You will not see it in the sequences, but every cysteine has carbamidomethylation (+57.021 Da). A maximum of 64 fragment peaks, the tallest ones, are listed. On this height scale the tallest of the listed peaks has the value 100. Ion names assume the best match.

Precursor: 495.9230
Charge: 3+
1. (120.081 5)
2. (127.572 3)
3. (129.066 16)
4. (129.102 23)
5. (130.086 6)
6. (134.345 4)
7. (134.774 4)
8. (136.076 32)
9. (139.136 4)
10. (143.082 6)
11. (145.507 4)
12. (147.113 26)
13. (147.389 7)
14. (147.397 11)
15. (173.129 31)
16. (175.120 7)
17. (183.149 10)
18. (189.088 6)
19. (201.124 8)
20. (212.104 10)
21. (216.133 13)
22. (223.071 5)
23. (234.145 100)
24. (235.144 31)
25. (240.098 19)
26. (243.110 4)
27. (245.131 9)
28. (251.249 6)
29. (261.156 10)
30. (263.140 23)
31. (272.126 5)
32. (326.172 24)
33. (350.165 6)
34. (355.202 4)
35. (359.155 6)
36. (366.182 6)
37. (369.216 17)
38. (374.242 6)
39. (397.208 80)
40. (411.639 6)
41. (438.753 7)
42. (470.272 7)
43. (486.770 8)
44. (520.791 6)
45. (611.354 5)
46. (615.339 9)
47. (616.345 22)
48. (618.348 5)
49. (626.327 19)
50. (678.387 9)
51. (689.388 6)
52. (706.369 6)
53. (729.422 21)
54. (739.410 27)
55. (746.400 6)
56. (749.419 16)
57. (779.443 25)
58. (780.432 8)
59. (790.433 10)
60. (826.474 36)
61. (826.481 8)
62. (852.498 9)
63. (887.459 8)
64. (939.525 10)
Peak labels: 739.410 [y6], 147.113 [y1], 129.102 [y1-H2O], 240.098 [b2-H2O], 626.327 [y5], 261.156 [y2], 939.525 [y8], 852.498 [y7], 470.272 [y8²⁺], 130.086 [y1-NH3], 374.242 [y3], 520.791 [y9²⁺]
Best match: EQSTTSIIDHINK
Reliability: 0.99
Other contenders: none
Mods: none
Calculated monoisotopic mass: 1484.7471 Da
Mass error: +0.1 ppm
Matched intensity: 19%
Cleavages seen: 8 of 12
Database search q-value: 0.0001
Order not shown by the fragments: E1-T4, D9-H10

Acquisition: The study's record names Spodoptera frugiperda and Trichoplusia ni. enzyme=trypsin. The software merged each recognised isotope cluster into one peak at charge 1.